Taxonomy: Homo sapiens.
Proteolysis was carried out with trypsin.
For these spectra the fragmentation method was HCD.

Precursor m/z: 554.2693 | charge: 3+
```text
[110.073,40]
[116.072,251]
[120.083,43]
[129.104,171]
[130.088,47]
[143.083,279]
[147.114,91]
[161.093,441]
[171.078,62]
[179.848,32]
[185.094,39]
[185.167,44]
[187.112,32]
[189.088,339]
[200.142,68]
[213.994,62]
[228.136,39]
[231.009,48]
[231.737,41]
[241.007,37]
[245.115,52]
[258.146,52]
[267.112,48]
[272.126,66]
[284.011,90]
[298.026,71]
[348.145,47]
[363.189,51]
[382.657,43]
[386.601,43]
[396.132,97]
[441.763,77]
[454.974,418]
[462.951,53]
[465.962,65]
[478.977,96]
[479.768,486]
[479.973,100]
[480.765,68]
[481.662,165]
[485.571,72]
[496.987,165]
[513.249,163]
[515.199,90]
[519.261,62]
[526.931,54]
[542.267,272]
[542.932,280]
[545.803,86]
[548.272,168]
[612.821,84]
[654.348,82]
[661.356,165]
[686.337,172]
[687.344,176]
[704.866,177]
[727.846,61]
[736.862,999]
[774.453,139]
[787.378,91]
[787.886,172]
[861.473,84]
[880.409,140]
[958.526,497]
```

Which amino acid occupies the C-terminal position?
K = lysine.

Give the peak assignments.
147.114 (y_1), 363.189 (y_3), 661.356 (y_6), 861.473 (y_8), 958.526 (y_9), 479.768 (y_9^2), 612.821 (y_11^2), 686.337 (y_12^2), 736.862 (y_13^2), 189.088 (b_2), 129.104 (y_1-18), 130.088 (y_1-17), 258.146 (y_2-18), 704.866 (y_13-64^2), 171.078 (b_2-18), 272.126 (b_3-18), 161.093 (a_2), 548.272 (p-18^3), 185.094 (int. PS), 267.112 (int. EH), 515.199 (int. TM[+15.9949]EH), 110.073 (imm(H))

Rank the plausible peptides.
#1 STTM[+15.9949]EHPSLGQLSEK	99%

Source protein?
Integrin beta-8 (ITGB8, P26012), residues 317 to 331.

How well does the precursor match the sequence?
That is an error of +5.2 ppm, since the calculated m/z is 554.2664.

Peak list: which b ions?
b2.

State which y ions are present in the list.
y1, y3, y6, y8, y9, y11, y12 and y13.